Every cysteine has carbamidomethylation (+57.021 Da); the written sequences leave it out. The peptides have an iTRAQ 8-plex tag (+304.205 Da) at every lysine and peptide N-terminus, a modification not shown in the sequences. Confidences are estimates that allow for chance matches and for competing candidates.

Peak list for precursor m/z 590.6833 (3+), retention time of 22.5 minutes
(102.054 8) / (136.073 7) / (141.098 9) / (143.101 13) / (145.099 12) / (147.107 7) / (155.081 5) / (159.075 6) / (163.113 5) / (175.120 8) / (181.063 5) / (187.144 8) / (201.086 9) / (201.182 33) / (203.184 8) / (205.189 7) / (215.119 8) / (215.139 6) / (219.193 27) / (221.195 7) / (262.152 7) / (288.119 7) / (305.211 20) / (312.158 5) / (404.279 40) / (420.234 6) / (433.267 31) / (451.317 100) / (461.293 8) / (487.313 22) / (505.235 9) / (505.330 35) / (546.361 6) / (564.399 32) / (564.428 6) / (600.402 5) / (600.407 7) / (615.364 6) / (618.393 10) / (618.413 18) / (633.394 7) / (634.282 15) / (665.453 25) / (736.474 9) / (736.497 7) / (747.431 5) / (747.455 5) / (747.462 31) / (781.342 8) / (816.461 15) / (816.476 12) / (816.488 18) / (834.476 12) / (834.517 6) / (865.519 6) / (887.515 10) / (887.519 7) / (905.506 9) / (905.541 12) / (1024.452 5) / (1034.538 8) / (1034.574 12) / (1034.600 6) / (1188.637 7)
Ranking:
1. VTIESAEATLK, probability 99%
Modifications: only the fixed ones
Formula: C64[13C]14H136N18[15N]2O25
Calculated mass: 1769.0396 Da
Precursor error: -6.5 ppm
Backbone bonds with an ion: 10 of 10
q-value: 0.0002
Residues whose order the peaks leave open: none
Ions assigned: 451.317: y1, 404.279: b1, 505.330: b2, 564.399: y2, 433.267: y5^2, 665.453: y3, 487.313: b2-H2O, 305.211: tag ion, 618.413: b3, 834.476: b5, 1034.574: b7, 905.541: b6, 816.476: b5-H2O, 887.515: b6-H2O, 201.086: internal AE, 187.144: internal TI-CO, 102.054: E immonium, 736.497: y4, 288.119: internal ESA, 1188.637: b9-H2O, 215.139: internal TI, 865.519: y5, 159.075: internal SA, 600.402: b3-H2O, 747.455: b4

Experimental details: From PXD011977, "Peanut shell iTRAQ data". Derived from Arachis hypogaea. Recorded for this sample: run type: fraction series; material: shell; extract: high-pH reversed-phase peptide fraction; itraq channels: mixed treatment conditions. enzyme=trypsin. Note that the instrument was TripleTOF 5600.